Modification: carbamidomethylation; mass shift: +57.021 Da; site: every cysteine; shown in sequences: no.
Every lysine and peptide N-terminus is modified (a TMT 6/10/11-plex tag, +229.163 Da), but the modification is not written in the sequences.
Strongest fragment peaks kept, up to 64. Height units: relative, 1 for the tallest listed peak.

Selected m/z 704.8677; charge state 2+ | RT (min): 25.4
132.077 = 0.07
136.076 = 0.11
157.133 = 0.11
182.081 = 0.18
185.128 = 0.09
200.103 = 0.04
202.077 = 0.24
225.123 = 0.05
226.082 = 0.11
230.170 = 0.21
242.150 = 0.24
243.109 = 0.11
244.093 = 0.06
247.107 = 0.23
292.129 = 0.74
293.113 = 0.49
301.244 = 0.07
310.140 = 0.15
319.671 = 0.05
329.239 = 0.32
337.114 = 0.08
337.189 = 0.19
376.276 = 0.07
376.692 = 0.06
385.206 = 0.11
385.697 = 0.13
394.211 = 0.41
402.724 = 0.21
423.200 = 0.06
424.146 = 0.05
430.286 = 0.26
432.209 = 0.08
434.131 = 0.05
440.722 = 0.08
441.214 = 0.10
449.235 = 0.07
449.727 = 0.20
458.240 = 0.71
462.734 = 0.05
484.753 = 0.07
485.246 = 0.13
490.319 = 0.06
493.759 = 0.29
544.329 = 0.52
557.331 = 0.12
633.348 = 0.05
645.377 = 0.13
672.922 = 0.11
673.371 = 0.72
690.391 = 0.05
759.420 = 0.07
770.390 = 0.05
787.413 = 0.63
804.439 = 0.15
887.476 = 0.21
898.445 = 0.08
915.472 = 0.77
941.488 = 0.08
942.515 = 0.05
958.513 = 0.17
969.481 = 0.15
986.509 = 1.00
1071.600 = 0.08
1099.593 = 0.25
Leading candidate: VTNENQALQY
Assignment confidence: confident, 99%
Mods: only the fixed ones; Molecular formula: C58[13C]4H98N15[15N]O21; Error: +0.8 ppm; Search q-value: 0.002; Observed mass: 1407.721 Da; Cleavage: one end was not made by the enzyme; Order not shown by the fragments: none
Annotated peaks:
132.077 = 0.07 = ?
136.076 = 0.11 = Imm-Y
157.133 = 0.11 = internal AL-CO
182.081 = 0.18 = y(1)
185.128 = 0.09 = internal AL
200.103 = 0.04 = internal QA
202.077 = 0.24 = ?
225.123 = 0.05 = ?
226.082 = 0.11 = internal NE-H2O
230.170 = 0.21 = tag ion
242.150 = 0.24 = internal LQ
243.109 = 0.11 = internal NQ
244.093 = 0.06 = internal NE
247.107 = 0.23 = ?
292.129 = 0.74 = y(2)-H2O
293.113 = 0.49 = y(2)-NH3
301.244 = 0.07 = a(1)
310.140 = 0.15 = y(2)
319.671 = 0.05 = ?
329.239 = 0.32 = b(1)
337.114 = 0.08 = ?
337.189 = 0.19 = ?
376.276 = 0.07 = ?
376.692 = 0.06 = ?
385.206 = 0.11 = ?
385.697 = 0.13 = ?
394.211 = 0.41 = ?
402.724 = 0.21 = ?
423.200 = 0.06 = ?
424.146 = 0.05 = ?
430.286 = 0.26 = b(2)
432.209 = 0.08 = ?
434.131 = 0.05 = ?
440.722 = 0.08 = ?
441.214 = 0.10 = ?
449.235 = 0.07 = ?
449.727 = 0.20 = ?
458.240 = 0.71 = ?
462.734 = 0.05 = ?
484.753 = 0.07 = ?
485.246 = 0.13 = ?
490.319 = 0.06 = ?
493.759 = 0.29 = ?
544.329 = 0.52 = b(3)
557.331 = 0.12 = ?
633.348 = 0.05 = ?
645.377 = 0.13 = a(4)
672.922 = 0.11 = ?
673.371 = 0.72 = b(4)
690.391 = 0.05 = ?
759.420 = 0.07 = a(5)
770.390 = 0.05 = b(5)-NH3
787.413 = 0.63 = b(5)
804.439 = 0.15 = ?
887.476 = 0.21 = a(6)
898.445 = 0.08 = b(6)-NH3
915.472 = 0.77 = b(6)
941.488 = 0.08 = ?
942.515 = 0.05 = ?
958.513 = 0.17 = a(7)
969.481 = 0.15 = b(7)-NH3
986.509 = 1.00 = b(7)
1071.600 = 0.08 = a(8)
1099.593 = 0.25 = b(8)

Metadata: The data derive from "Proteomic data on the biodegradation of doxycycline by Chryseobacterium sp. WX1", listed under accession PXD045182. Source species: Chryseobacterium sp. P567. Sample details: strain: WX1; material: cells; time: 24 h; medium: doxycycline degradation medium. Peptides were generated by digestion with trypsin. Spectra were acquired by HCD fragmentation; the instrument was Orbitrap Exploris 480.